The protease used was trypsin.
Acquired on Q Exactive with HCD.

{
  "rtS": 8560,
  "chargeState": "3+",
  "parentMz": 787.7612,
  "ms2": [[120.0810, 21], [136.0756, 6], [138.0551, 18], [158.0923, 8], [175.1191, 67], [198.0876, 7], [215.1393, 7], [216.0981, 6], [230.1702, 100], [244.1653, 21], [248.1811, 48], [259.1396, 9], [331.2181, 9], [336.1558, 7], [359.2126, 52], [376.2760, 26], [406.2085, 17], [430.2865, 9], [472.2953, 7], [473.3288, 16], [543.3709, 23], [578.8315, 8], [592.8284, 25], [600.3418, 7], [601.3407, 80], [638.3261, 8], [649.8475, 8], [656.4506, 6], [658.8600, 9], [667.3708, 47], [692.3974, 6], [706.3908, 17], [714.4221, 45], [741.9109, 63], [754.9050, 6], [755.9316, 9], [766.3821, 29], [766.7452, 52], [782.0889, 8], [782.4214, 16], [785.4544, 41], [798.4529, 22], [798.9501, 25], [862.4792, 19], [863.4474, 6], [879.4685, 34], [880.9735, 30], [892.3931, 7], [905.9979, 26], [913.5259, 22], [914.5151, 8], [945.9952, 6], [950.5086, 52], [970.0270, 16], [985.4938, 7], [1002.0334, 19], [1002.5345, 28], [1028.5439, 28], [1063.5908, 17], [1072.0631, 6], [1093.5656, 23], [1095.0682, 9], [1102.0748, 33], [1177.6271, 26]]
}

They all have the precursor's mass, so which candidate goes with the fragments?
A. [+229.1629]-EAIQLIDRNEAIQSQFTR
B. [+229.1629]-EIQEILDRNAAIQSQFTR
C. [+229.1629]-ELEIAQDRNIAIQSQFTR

C, sequence [+229.1629]-ELEIAQDRNIAIQSQFTR. Matched b and y ions per candidate: 13 for A, 14 for B and 25 for C.

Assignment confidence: 0.99
Assigned peaks:
175.1191  y1
638.3261  y5
766.3821  y6
879.4685  y7
950.5086  y8
1063.5908  y9
1177.6271  y10
667.3708  y11^2
880.9735  y15^2
1002.0334  y17^2
359.2126  b1
472.2953  b2
601.3407  b3
714.4221  b4
785.4544  b5
913.5259  b6
1028.5439  b7
592.8284  b8^2
649.8475  b9^2
706.3908  b10^2
741.9109  b11^2
798.4529  b12^2
862.4792  b13^2
905.9979  b14^2
970.0270  b15^2
158.0923  y1-NH3
259.1396  y2-NH3
406.2085  y3-NH3
658.8600  y11-NH3^2
331.2181  a1
782.0889  precursor-NH3^3
198.0876  int QS-H2O
216.0981  int QS
120.0810  imm. F
230.1702  cleaved tag
782.4214  precursor-NH3^3 13C
798.9501  b12^2 13C
1002.5345  y17^2 13C